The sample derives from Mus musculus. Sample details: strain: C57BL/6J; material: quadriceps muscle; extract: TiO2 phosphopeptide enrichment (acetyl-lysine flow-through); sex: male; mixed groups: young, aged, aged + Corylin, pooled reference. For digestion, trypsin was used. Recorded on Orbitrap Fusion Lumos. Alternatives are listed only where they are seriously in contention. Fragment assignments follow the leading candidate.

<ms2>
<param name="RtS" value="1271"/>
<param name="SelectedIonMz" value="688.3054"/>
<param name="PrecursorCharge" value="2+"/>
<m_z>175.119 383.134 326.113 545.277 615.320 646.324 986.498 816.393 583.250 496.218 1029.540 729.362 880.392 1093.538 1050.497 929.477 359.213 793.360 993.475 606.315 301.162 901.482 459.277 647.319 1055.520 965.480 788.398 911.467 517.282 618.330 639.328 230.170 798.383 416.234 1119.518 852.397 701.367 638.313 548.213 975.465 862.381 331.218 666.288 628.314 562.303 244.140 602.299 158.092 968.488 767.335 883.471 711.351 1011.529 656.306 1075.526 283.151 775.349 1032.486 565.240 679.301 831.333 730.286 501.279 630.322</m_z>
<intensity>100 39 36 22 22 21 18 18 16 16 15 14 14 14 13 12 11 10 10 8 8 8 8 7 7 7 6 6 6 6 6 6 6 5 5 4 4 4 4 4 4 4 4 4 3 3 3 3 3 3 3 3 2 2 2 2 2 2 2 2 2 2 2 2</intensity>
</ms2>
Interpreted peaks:
- y1-NH3+, 158.092
- y1+, 175.119
- cleaved tag, 230.170
- y2+, 326.113
- a1+, 331.218
- b1+, 359.213
- y3+, 383.134
- b2+, 416.234
- y4+, 496.218
- a3+, 517.282
- b3+, 545.277
- y5-H2O+, 565.240
- y5+, 583.250
- a4+, 618.330
- b4-H2O+, 628.314
- b4+, 646.324
- precursor-CH4SO++, 656.306
- y6-CH4SO+, 666.288
- precursor-H2O++, 679.301
- b5-CH4SO+, 729.362
- y6+, 730.286
- y7-CH4SO+, 767.335
- b5-H2O+, 775.349
- b5+, 793.360
- b6-CH4SO+, 816.393
- y7+, 831.333
- a6+, 852.397
- b6-H2O+, 862.381
- b6+, 880.392
- b7-CH4SO+, 929.477
- a7+, 965.480
- b7-H2O+, 975.465
- b8-CH4SO+, 986.498
- b7+, 993.475
- b8-H2O+, 1032.486
- b8+, 1050.497
Candidate: (tmt)-EGETM(ox)SLGC(triox)R
Confidence: strong
Competing matches: none found
Elemental formula: C49[13C]4H91N14[15N]O23S2
Calculated mass: 1374.5958 Da
Precursor error: +0.3 ppm
Protein: Myomesin-1 (Myom1, Q62234)
Residues: 398-407
Species: Mus musculus
Measured neutral mass: 1374.596 Da